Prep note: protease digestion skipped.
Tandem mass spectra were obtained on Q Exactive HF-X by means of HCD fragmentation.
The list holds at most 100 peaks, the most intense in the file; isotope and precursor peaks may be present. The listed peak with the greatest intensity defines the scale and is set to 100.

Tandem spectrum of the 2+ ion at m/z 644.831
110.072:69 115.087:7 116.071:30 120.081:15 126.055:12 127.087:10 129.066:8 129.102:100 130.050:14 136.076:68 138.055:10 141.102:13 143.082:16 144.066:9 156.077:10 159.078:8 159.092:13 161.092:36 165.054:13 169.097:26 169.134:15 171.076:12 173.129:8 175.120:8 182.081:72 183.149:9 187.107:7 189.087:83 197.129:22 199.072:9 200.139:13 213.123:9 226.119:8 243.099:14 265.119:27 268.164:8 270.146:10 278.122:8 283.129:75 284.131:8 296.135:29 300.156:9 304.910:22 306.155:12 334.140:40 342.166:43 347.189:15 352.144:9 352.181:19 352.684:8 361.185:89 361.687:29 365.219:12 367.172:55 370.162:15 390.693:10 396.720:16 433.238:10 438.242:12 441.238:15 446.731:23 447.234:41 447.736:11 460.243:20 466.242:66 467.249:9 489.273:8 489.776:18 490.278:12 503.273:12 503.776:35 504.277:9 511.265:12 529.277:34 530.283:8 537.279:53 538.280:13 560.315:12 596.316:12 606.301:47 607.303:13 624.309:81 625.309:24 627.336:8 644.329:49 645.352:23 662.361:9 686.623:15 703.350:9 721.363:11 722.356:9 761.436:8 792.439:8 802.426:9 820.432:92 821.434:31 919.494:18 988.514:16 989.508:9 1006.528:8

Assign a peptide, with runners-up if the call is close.
SAHAVASPVVSTY, 0.99

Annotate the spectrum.
Imm-H at 110.072, Imm-Y at 136.076, b2 at 159.078, int ST-CO at 161.092, int VS-H2O at 169.097, int PV-CO at 169.134, int ST-H2O at 171.076, y1 at 182.081, int VS at 187.107, int ST at 189.087, int PV at 197.129, y2-H2O at 265.119, b3-H2O at 278.122, y2 at 283.129, y2 13C at 284.131, b3 at 296.135, b8-H2O++ at 352.181, b8-H2O++ 13C at 352.684, b8++ at 361.185, b8++ 13C at 361.687, b4 at 367.172, y3 at 370.162, b5 at 466.242, b5 13C at 467.249, b11++ at 503.776, b11++ 13C at 504.277, b6 at 537.279, b6 13C at 538.280, a7 at 596.316, b7-H2O at 606.301, b7-H2O 13C at 607.303, b7 at 624.309, b7 13C at 625.309, b8-H2O at 703.350, b8 at 721.363, a9 at 792.439, b9-H2O at 802.426, b9 at 820.432, b9 13C at 821.434, b10 at 919.494, b11-H2O at 988.514, b11 at 1006.528

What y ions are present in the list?
y1, y2 and y3.

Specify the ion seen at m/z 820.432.
That's b9 at m/z 820.432, in other words the first 9 residues (SAHAVASPV), charge 1+.